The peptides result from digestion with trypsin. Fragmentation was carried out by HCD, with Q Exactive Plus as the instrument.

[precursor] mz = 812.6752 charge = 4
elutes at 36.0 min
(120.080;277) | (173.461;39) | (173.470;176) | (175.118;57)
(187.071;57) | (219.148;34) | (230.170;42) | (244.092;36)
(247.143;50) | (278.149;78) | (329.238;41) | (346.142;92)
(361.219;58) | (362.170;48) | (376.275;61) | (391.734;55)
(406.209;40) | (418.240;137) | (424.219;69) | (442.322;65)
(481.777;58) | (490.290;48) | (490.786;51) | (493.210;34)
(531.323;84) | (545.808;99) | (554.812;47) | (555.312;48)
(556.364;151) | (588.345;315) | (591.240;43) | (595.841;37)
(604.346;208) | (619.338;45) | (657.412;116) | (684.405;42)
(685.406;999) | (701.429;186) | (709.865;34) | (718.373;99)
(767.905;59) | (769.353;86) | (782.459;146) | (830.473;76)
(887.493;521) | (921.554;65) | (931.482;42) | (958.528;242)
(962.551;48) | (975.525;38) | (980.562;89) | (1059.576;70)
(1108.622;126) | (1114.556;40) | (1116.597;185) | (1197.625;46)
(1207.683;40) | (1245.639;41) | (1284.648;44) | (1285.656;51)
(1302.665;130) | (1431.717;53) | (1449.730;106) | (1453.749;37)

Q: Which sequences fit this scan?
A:
#1 [TMT6plex]-VINEPPTQVMDVFVFGEGTAGELGLGSVR: 99%

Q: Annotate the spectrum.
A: 175.118 -> y(1) | 361.219 -> y(3) | 418.240 -> y(4) | 531.323 -> y(5) | 588.345 -> y(6) | 701.429 -> y(7) | 830.473 -> y(8) | 887.493 -> y(9) | 958.528 -> y(10) | 1059.576 -> y(11) | 1116.597 -> y(12) | 1245.639 -> y(13) | 1302.665 -> y(14) | 1449.730 -> y(15) | 329.238 -> b(1) | 442.322 -> b(2) | 556.364 -> b(3) | 685.406 -> b(4) | 782.459 -> b(5) | 980.562 -> b(7) | 1108.622 -> b(8) | 1207.683 -> b(9) | 1453.749 -> b(11) | 684.405 -> y(7)-17 | 1284.648 -> y(14)-18 | 1431.717 -> y(15)-18 | 962.551 -> b(7)-18 | 657.412 -> a(4) | 187.071 -> internal GE | 219.148 -> internal VF-28 | 244.092 -> internal NE | 247.143 -> internal VF | 346.142 -> internal VMD | 362.170 -> internal DVF | 424.219 -> internal PPTQ | 493.210 -> internal MDVF | 120.080 -> imm. F | 230.170 -> cleaved tag | 1285.656 -> y(14)-18 isotope

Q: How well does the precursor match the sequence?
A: The calculated m/z comes out at 812.6772, for an error of -2.5 ppm.

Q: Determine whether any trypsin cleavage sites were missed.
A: Missed sites: 0.

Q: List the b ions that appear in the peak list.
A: b1, b2, b3, b4, b5, b7, b8, b9 and b11.